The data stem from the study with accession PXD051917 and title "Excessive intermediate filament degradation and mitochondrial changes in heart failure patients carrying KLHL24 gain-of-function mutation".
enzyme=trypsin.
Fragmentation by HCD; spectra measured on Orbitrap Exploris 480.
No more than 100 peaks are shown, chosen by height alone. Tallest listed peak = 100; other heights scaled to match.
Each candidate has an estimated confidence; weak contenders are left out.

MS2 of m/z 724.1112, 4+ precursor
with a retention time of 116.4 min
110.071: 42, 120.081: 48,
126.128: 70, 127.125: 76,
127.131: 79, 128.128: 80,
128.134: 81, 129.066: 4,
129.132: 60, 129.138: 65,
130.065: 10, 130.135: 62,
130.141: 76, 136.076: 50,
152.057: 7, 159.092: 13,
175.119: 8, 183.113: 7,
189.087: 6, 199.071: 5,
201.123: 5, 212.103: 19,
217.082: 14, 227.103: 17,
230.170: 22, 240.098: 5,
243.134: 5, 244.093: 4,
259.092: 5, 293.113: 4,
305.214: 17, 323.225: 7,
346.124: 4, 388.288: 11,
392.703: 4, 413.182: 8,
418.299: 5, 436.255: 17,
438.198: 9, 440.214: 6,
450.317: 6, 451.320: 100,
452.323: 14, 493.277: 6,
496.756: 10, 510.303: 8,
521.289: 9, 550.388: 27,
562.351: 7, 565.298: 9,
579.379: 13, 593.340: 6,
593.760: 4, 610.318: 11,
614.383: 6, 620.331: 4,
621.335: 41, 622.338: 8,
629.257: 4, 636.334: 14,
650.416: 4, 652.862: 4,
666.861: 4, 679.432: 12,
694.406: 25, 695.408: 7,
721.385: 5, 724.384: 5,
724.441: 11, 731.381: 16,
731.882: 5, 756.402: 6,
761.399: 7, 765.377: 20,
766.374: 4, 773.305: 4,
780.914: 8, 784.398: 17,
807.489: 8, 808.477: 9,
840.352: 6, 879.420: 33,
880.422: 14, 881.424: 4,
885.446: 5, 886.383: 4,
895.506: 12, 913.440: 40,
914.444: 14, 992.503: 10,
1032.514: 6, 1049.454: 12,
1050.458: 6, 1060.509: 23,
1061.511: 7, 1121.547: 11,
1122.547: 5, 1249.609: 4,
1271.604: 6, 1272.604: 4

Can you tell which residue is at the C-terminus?
K = lysine.

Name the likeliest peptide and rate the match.
(tmtpro)-MGQYEFPNPEWSEVSEEVK(tmtpro)
Match probability: 0.99

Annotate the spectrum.
- 451.32: y1 +K(tmtpro)
- 550.39: y2 +V
- 679.43: y3 +E
- 808.48: y4 +E
- 895.51: y5 +S
- 436.26: b1 +(tmtpro)-M
- 493.28: b2 +G
- 621.34: b3 +Q
- 784.40: b4 +Y
- 913.44: b5 +E
- 1060.51: b6 +F
- 1271.60: b8 +PN
- 593.34: a3
- 756.40: a4
- 885.45: a5
- 1032.51: a6
- 189.09: SE-CO internal
- 199.07: SE-H2O internal
- 212.10: PN internal
- 217.08: SE internal
- 227.10: PE internal
- 259.09: EE internal
- 293.11: YE internal
- 346.12: SEE internal
- 413.18: PEW internal
- 438.20: PNPE internal
- 629.26: PEWSE internal
- 120.08: immonium F
- 136.08: immonium Y
- 159.09: immonium W
- 305.21: cleaved tag
- 126.13: reporter ion
- 127.13: reporter ion
- 127.13: reporter ion
- 128.13: reporter ion
- 128.13: reporter ion
- 129.13: reporter ion
- 129.14: reporter ion
- 130.14: reporter ion
- 130.14: reporter ion
- 452.32: y1 13C
- 622.34: b3 13C
- 914.44: b5 13C
- 1061.51: b6 13C
- 1272.60: b8 13C
Probably co-isolated: (tmtpro)-MEAENLEQLIDQK(tmtpro) (3+, m/z 723.73): b2 565.30, y2 579.38, b3 636.33, y3 694.41, b4 765.38, y4 807.49, b5 879.42, b6 992.50, b7 1121.55, b8 1249.61